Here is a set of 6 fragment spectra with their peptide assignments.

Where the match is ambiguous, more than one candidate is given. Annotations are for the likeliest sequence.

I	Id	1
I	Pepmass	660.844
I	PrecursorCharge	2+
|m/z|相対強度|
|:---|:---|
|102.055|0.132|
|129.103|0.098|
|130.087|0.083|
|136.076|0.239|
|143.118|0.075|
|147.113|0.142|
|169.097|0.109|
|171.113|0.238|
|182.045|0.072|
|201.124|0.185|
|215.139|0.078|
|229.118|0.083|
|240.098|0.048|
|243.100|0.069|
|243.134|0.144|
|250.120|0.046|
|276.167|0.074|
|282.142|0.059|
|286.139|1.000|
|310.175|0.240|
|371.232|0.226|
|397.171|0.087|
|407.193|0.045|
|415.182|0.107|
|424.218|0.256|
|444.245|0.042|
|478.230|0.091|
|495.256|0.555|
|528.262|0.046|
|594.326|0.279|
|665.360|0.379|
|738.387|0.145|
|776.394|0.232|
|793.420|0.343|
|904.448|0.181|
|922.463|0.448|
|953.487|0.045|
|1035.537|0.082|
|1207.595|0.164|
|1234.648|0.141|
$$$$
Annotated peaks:
147.113 y1 +K
310.175 y2 +Y
424.218 y3 +N
495.256 y4 +A
594.326 y5 +V
665.360 y6 +A
793.420 y7 +Q
922.463 y8 +E
1035.537 y9 +L
1207.595 y11 +GD
171.113 b2 +LG
286.139 b3 +D
528.262 b5 +LE
129.103 y1-H2O
130.087 y1-NH3
407.193 y3-NH3
478.230 y4-NH3
776.394 y7-NH3
904.448 y8-H2O
143.118 a2
201.124 internal DL-CO
215.139 internal LE-CO
229.118 internal DL
243.134 internal LE
415.182 internal GDLE
102.055 imm(E)
136.076 imm(Y)
Best candidate: LGDLEQAVANYK
Confidence in the match: almost certain, 99%

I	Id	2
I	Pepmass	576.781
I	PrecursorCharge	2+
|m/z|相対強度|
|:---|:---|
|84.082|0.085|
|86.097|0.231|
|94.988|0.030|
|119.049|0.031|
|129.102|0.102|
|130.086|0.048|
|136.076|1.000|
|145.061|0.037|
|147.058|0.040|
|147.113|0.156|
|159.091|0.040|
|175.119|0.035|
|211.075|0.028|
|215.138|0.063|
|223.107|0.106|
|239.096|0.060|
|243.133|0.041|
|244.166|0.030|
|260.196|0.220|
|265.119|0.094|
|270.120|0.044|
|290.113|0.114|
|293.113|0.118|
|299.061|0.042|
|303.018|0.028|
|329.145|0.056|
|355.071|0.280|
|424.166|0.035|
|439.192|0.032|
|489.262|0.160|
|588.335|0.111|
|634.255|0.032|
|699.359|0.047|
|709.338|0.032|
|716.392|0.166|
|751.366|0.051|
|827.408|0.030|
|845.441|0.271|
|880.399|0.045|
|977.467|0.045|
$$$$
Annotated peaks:
147.113 y1 +K
260.196 y2 +I
489.262 y4 +ND
588.335 y5 +V
716.392 y6 +Q
845.441 y7 +E
145.061 b2 +GS
129.102 y1-H2O
130.086 y1-NH3
699.359 y6-NH3
290.113 b3-H2O
265.119 internal YE-CO
293.113 internal YE
329.145 internal VND
84.082 imm(K-NH3)
86.097 imm(L/I)
136.076 imm(Y)
Best candidate: GSYEQVNDIK
Confidence in the match: almost certain, 99%

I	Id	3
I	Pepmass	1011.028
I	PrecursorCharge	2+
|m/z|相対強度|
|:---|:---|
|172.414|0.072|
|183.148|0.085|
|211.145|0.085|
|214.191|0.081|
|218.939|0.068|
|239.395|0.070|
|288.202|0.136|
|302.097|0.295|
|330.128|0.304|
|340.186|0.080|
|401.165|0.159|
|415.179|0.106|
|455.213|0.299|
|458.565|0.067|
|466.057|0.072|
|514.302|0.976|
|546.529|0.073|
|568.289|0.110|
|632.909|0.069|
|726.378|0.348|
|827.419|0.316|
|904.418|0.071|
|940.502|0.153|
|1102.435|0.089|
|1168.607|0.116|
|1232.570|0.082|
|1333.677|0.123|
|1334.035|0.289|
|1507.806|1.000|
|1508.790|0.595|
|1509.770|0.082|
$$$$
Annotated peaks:
288.202 y2 +LR
514.302 y4 +PE
726.378 y6 +PD
827.419 y7 +T
940.502 y8 +L
1168.607 y10 +DI
1507.806 y13 +PLE
330.128 b3 +VDD
401.165 b4 +A
183.148 internal LP-CO
211.145 internal LP
302.097 internal DDA
340.186 internal PLE
415.179 internal DDAL
455.213 internal PLED
Best candidate: VDDALPLEDILTPDPELR
Confidence in the match: almost certain, 99%

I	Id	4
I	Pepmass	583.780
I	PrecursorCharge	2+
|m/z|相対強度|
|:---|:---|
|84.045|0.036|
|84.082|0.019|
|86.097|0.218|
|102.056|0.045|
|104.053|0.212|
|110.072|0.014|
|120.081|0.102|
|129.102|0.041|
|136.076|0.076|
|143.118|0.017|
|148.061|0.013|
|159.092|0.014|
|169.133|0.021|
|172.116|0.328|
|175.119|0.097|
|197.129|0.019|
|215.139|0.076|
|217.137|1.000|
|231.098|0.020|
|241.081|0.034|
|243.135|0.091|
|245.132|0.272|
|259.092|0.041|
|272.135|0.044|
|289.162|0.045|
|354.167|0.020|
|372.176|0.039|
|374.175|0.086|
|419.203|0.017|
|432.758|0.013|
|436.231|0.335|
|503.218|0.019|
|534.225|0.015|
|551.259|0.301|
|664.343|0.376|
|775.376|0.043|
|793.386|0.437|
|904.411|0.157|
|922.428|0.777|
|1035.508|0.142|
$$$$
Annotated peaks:
175.119 y1 +R
289.162 y2 +N
436.231 y3 +F
551.259 y4 +D
664.343 y5 +I
793.386 y6 +E
922.428 y7 +E
1035.508 y8 +L
245.132 b2 +ML
374.175 b3 +E
503.218 b4 +E
272.135 y2-NH3
419.203 y3-NH3
775.376 y6-H2O
904.411 y7-H2O
217.137 a2
215.139 internal LE-CO
231.098 internal EE-CO
241.081 internal EE-H2O
243.135 internal LE
259.092 internal EE
354.167 internal LEE-H2O
372.176 internal LEE
84.045 imm(E-H2O)
86.097 imm(L/I)
102.056 imm(E)
104.053 imm(M)
120.081 imm(F)
Best candidate: MLEEIDFNR
Confidence in the match: almost certain, 99%

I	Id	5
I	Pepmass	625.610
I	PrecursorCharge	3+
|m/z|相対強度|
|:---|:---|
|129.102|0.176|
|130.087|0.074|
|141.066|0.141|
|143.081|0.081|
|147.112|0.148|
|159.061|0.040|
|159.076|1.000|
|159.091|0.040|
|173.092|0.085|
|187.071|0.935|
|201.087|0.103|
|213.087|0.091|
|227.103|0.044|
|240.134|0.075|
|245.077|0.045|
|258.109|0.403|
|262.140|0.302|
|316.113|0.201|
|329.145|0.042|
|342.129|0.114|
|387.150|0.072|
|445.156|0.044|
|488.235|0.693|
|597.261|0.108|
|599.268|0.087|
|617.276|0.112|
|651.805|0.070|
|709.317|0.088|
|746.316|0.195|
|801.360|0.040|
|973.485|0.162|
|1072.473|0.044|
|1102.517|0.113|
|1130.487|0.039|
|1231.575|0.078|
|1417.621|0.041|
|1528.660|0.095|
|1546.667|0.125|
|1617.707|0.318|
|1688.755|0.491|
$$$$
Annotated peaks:
147.112 y1 +K
262.140 y2 +D
488.235 y4 +PE
617.276 y5 +E
746.316 y6 +E
973.485 y8 +KV
1102.517 y9 +E
1231.575 y10 +E
651.805 y11++ +A
1417.621 y12 +D
709.317 y12++
1546.667 y13 +E
1617.707 y14 +A
1688.755 y15 +A
187.071 b2 +DA
258.109 b3 +A
329.145 b4 +A
129.102 y1-H2O
130.087 y1-NH3
599.268 y5-H2O
1528.660 y13-H2O
159.076 a2
143.081 internal AA
173.092 internal AE-CO
201.087 internal AE
227.103 internal EP
245.077 internal ED
316.113 internal AED
342.129 internal PED
387.150 internal AAED
445.156 internal EDAE
Best candidate: DAAAEDAEEKVEEPEDK
Confidence in the match: almost certain, 99%

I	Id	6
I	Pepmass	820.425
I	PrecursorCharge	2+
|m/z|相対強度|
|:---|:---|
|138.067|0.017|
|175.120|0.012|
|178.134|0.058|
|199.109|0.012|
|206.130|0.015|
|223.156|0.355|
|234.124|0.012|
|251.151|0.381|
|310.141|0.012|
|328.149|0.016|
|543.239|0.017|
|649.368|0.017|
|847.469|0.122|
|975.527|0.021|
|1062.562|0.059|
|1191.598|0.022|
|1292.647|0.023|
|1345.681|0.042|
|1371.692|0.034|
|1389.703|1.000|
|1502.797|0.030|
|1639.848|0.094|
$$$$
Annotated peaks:
175.120 y1 +R
649.368 y5
847.469 y7 +PT
975.527 y8 +Q
1062.562 y9 +S
1191.598 y10 +E
1292.647 y11 +T
1389.703 y12 +P
1502.797 y13 +L
251.151 b2 +HL
1371.692 y12-H2O
223.156 a2
1639.848 precursor
199.109 internal PT
310.141 internal PTE-H2O
328.149 internal PTE
543.239 internal PTESQ
Best candidate: HLPTESQPTPTLYR
Confidence in the match: almost certain, 99%

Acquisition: The sample was obtained from Verticillium dahliae JR2. Digestion protease: trypsin. The instrument was Q Exactive HF. Peaks come from MaxQuant's processed lists, in which most multiply charged fragments are given as 1+.